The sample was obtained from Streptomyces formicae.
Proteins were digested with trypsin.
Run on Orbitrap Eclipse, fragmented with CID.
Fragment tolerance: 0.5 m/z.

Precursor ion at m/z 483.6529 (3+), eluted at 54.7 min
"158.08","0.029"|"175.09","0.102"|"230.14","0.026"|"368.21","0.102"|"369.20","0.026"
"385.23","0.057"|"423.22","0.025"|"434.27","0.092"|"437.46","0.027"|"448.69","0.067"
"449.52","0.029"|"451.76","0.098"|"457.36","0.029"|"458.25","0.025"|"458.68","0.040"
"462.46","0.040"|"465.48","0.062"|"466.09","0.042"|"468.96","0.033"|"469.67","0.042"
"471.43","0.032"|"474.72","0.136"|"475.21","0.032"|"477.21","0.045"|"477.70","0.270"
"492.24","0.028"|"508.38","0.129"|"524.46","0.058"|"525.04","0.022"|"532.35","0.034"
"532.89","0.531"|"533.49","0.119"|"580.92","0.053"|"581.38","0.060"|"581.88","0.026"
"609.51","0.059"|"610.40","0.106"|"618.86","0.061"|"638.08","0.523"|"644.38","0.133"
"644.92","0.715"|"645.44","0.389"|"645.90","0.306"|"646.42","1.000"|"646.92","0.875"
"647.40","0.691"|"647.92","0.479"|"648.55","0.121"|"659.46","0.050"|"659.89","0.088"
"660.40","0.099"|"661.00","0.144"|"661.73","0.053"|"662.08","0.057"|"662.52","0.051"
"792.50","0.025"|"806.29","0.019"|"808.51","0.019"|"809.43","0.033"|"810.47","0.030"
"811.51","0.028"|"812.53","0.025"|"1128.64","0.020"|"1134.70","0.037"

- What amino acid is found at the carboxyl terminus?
  Arginine, symbol R.

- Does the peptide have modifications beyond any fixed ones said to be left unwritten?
  Yes, it has a TMTpro tag on the N-terminus and a TMTpro tag on K4.

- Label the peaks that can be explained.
  175.09 y1 +R | 385.23 y3 +PL | 508.38 y6(2+) +VVK(tmtpro) | 434.27 b1 +(tmtpro)-E | 532.89 b4(2+) +VVK(tmtpro) | 581.38 b5(2+) +P | 638.08 b6(2+) +L | 158.08 y1-17 | 368.21 y3-17 | 477.70 precursor-18(3+) | 369.20 y3-17 isotope

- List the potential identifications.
  (tmtpro)-EVVK(tmtpro)PLR
Chance of being right: 98%

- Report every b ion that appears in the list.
  b1, b4, b5 and b6.